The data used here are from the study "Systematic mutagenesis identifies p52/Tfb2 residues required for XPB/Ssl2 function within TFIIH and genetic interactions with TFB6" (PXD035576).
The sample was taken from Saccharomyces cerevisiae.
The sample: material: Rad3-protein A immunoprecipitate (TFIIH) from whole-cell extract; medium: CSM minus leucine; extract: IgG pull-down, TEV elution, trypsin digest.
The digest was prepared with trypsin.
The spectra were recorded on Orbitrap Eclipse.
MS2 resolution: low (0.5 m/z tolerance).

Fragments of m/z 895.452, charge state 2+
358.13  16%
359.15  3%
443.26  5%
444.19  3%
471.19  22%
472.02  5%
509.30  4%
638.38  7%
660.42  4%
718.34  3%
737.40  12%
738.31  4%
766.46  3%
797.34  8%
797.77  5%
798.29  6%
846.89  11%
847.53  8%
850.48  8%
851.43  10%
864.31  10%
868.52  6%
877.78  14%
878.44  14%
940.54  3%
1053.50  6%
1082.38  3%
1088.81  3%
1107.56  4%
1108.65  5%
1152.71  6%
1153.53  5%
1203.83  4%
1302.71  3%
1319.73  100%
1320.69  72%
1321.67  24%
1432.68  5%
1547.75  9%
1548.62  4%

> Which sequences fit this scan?
NQDIPDGSLIVETNFK, probability 99%

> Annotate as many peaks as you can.
358.13 = b(3) | 359.15 = b(3) isotope | 443.26 = a(4) | 471.19 = b(4) | 472.02 = b(4) isotope | 509.30 = y(4) | 638.38 = y(5) | 660.42 = y(12) 2+ | 737.40 = y(6) | 738.31 = y(6) isotope | 850.48 = y(7) | 940.54 = b(9) | 1053.50 = b(10) | 1107.56 = y(10) | 1152.71 = b(11) | 1153.53 = b(11) isotope | 1302.71 = y(12)-NH3 | 1319.73 = y(12) | 1320.69 = y(12) isotope | 1432.68 = y(13) | 1547.75 = y(14) | 1548.62 = y(14) isotope

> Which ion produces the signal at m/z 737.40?
m/z 737.40 is y(6): the last 6 residues (VETNFK), charge 1+.

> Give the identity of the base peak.
That peak, m/z 1319.73, is y(12): the last 12 residues (PDGSLIVETNFK), charge 1+.

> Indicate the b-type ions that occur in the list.
b3, b4, b9, b10 and b11.

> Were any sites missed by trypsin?
No.